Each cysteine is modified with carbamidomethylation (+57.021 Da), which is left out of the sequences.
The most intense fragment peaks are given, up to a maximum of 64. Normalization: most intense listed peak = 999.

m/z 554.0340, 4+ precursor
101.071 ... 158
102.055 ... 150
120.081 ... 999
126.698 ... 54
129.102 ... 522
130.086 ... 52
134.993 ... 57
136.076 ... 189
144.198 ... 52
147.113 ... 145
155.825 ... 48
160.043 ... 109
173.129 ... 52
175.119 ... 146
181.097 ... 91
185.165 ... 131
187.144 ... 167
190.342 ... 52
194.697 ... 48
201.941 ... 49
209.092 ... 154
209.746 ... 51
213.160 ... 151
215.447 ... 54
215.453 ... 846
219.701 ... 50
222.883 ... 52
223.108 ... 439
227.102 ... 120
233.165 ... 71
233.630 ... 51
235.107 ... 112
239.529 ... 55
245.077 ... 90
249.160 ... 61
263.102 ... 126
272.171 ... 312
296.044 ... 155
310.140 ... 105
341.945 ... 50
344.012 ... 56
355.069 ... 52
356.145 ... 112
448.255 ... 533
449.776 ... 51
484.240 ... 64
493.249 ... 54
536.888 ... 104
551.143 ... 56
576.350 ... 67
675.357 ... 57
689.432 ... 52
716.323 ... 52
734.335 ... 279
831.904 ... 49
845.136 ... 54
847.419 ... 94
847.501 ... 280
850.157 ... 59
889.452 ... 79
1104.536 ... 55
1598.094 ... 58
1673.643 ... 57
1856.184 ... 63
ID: SYKPEELFDEQGTLKPGFK 90%
Theoretical neutral mass: 2212.1052 Da
Cleavages seen: 7 of 18
Protein: Probable phosphoketolase (slr0453, P74690)
Protein positions: 346-364
Measured neutral mass: 2212.107 Da
Residues the ladder does not order: S1-E6, F8-Q11, G12-T13, P16-F18
Matched peaks:
mz,ion
120.08,F immonium
448.26,y4
129.10,y1-H2O
223.11,a2
847.50,y8
734.34,b6
136.08,Y immonium
101.07,Q immonium
102.06,E immonium
147.11,y1
356.15,internal PEE
847.42,b7
181.10,b3-H2O^2+
576.35,y5
484.24,internal KPEE
130.09,y1-NH3
689.43,y6
716.32,b6-H2O

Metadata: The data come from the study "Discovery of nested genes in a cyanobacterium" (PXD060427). Material from Synechocystis sp. PCC 6803 was analysed. Recorded for this sample: strain: PCC 6803; material: cells; genotype: wild type with plasmid pVZ322S expressing Slr1079-3xFLAG; treatment: bait: Slr1079-3xFLAG; time: 24 h after rhamnose induction; medium: CD medium (high-density cultivation); extract: anti-FLAG co-immunoprecipitation eluate. For digestion, trypsin was used. Mass spectrometer: Q Exactive HF. These are deconvoluted peaks, so an ion of higher charge, the precursor included, can appear at its 1+ m/z.